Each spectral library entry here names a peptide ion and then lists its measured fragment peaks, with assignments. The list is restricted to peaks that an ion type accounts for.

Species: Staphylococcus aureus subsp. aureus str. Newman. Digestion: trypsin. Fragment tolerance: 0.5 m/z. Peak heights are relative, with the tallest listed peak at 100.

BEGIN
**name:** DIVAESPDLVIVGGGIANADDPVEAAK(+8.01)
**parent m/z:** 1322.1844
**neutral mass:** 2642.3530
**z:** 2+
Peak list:
[597.40,6] = b(6)-18
[622.39,17] = y(6)
[737.54,9] = y(7)
[809.48,5] = b(8)-18
[923.57,15] = y(9)
[924.62,8] = y(9) 13C
[940.50,11] = b(9)
[1015.31,9] = y(21)^2
[1021.58,16] = b(10)-18
[1037.66,24] = y(10)
[1038.67,12] = y(10) 13C
[1039.62,25] = b(10)
[1040.54,12] = b(10) 13C
[1058.95,13] = y(22)^2
[1108.62,42] = y(11)
[1109.63,13] = y(11) 13C
[1134.73,7] = b(11)-18
[1152.74,17] = b(11)
[1153.79,12] = b(11) 13C
[1221.73,12] = y(12)
[1233.73,8] = b(12)-18
[1251.73,35] = b(12)
[1252.77,16] = b(12) 13C
[1278.85,22] = y(13)
[1279.83,15] = y(13) 13C
[1335.70,7] = y(14)
[1336.77,6] = y(14) 13C
[1392.83,100] = y(15)
[1393.81,60] = y(15) 13C
[1491.84,48] = y(16)
[1492.81,21] = y(16) 13C
[1536.01,10] = b(16)
[1536.98,5] = b(16) 13C
[1586.95,5] = y(17)-18
[1604.85,62] = y(17)
[1605.86,28] = y(17) 13C
[1704.02,17] = y(18)
[1705.08,10] = y(18) 13C
END
Conf.: 0.99

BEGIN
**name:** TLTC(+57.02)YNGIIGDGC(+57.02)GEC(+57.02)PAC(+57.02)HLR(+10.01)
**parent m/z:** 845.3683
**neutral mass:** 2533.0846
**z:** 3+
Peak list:
[316.15,4] = b(3)
[435.20,2] = y(3)
[664.07,13] = y(11)^2
[666.39,2] = y(5)
[749.95,32] = y(13)^2
[753.57,6] = b(6)
[774.20,72] = y(20)^3
[806.25,37] = y(14)^2 or b(15)^2
[891.41,14] = y(16)^2
[948.76,36] = y(17)^2
[1018.62,4] = b(9)-18
[1030.25,52] = y(18)^2
[1110.34,50] = y(19)^2
[1160.78,100] = y(20)^2
[1326.68,2] = y(11)
END
Conf.: 0.99